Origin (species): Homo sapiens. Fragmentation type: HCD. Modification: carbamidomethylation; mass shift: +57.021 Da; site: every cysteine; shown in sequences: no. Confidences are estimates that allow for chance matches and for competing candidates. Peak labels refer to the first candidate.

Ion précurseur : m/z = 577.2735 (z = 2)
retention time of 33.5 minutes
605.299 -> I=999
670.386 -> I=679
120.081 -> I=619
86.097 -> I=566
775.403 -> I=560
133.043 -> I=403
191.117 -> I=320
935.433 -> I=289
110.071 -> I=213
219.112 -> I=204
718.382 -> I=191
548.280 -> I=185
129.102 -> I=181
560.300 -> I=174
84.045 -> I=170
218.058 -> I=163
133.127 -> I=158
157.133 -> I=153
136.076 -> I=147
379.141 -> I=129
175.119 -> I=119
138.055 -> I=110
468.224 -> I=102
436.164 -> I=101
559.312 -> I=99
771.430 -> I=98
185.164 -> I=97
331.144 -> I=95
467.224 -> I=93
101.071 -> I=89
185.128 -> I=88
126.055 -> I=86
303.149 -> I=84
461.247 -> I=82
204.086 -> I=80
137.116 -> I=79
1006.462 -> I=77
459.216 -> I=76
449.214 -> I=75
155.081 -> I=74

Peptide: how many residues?
Number of residues: 11.

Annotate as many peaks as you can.
175.119 is y1 +R, 461.247 is y4 +TAN, 548.280 is y5 +S, 605.299 is y6 +G, 303.149 is y6(2+), 718.382 is y7 +I, 775.403 is y8 +G, 935.433 is y9 +C, 468.224 is y9(2+), 1006.462 is y10 +A, 219.112 is b2 +FA, 379.141 is b3 +C, 436.164 is b4 +G, 459.216 is y9-18(2+), 191.117 is a2, 218.058 is internal CG, 331.144 is internal CGI, 86.097 is L/I immonium, 120.081 is F immonium, 133.043 is C(cam) immonium

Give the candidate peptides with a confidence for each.
FACGIGSTANR - firm, 99%

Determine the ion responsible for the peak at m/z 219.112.
m/z 219.112 is identified as b2, representing the first 2 residues (FA), charge 1+.

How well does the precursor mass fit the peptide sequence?
m/z calculated: 577.2746. Resulting error: -1.9 ppm.

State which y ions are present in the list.
y1, y4, y5, y6, y7, y8, y9 and y10.